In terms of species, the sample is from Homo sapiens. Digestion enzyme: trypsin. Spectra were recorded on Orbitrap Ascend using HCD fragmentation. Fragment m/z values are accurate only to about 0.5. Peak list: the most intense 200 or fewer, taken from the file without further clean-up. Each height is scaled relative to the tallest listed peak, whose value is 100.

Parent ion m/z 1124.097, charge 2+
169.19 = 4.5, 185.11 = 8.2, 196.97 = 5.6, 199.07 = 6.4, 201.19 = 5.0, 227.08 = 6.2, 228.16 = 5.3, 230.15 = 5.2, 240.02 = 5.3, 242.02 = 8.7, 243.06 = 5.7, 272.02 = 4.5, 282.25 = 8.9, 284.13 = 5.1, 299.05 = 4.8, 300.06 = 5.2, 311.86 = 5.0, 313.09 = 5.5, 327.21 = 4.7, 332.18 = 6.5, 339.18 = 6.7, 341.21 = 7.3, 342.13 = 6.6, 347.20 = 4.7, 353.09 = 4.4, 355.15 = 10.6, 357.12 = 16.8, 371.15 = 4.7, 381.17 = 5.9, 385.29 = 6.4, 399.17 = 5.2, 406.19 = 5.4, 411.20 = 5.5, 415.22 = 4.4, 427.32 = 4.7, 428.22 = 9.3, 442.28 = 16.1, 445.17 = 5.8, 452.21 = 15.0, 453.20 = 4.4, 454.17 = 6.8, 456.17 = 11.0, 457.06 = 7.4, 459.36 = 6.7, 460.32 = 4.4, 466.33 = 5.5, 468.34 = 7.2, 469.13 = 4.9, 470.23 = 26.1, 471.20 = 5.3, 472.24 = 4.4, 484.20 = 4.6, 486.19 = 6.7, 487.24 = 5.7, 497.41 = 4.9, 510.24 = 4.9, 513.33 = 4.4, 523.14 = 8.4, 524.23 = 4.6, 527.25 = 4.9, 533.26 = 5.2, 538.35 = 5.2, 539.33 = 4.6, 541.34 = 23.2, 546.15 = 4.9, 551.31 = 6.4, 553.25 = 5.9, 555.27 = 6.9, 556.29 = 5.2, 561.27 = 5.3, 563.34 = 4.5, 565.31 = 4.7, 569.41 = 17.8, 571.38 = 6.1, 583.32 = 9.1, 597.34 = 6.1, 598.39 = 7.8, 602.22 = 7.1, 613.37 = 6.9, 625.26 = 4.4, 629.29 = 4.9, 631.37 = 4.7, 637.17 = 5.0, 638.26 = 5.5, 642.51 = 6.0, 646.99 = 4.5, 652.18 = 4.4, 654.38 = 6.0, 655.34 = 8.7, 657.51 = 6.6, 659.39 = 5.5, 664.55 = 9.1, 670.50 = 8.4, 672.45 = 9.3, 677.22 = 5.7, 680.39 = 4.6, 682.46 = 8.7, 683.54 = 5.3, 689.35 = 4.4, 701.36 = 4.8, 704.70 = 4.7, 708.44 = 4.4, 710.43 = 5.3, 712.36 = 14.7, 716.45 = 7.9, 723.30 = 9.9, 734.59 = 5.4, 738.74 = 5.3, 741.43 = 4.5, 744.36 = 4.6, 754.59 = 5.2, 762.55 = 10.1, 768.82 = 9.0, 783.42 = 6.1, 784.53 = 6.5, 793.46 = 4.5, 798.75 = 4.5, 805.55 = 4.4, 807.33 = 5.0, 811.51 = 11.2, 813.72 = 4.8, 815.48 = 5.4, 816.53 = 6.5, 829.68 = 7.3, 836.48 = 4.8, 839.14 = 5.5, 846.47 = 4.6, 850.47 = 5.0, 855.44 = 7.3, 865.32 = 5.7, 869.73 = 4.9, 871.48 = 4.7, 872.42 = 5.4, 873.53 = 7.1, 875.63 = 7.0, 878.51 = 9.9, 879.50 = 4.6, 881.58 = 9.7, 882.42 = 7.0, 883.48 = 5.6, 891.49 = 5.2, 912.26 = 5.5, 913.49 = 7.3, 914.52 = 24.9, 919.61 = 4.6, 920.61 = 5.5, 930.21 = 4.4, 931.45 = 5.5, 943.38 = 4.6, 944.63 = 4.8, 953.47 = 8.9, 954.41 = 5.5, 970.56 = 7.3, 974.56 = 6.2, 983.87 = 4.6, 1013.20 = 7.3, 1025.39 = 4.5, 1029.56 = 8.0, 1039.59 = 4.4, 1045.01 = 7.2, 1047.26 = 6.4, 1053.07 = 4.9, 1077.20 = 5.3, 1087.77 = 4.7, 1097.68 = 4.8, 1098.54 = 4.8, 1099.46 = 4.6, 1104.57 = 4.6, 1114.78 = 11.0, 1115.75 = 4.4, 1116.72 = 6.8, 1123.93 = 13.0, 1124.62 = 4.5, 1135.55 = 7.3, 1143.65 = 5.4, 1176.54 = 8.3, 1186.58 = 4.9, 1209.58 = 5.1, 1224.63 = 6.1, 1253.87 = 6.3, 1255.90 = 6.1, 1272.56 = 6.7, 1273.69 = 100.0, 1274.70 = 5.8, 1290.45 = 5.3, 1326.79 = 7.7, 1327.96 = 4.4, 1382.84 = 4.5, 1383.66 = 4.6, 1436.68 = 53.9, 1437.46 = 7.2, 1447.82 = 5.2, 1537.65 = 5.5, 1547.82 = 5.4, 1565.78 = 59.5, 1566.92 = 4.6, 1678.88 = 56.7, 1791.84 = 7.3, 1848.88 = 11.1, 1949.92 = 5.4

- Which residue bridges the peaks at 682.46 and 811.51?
  Gap 129.05: glutamate (E), residue mass 129.04.

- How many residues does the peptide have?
  19 amino acid residues.

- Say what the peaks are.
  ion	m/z
y1 +R(+10)	185.11
y2 +F	332.18
y5 +NII	672.45
y7 +LE	914.52
y8 +D	1029.56
y9 +F	1176.54
y10 +P	1273.69
y11 +Y	1436.68
y12 +E	1565.78
y13 +I	1678.88
y15 +GI	1848.88
b4	399.17
b5 +G	456.17
b6 +I	569.41
b7 +I	682.46
b8 +E	811.51
b9 +Y	974.56
y5-NH3	655.34
b4-H2O	381.17
b6-H2O	551.31
b7-H2O	664.55
b8-H2O	793.46
a2	169.19
a5 or y3-NH3	428.22
a6 or y4-NH3	541.34
y10 isotope	1274.70
y12 isotope	1566.92

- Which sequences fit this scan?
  {"VPTTGIIEYPFDLENIIFR(+10)": "99%"}

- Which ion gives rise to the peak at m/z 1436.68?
  Assignment for m/z 1436.68: y11, i.e. the last 11 residues (YPFDLENIIFR), charge 1+.

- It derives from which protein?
  Guanine nucleotide-binding protein subunit alpha-11 (GNA11, P29992), residues 184 to 202 (other genes whose proteins hold it: 1).

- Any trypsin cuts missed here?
  Zero missed sites.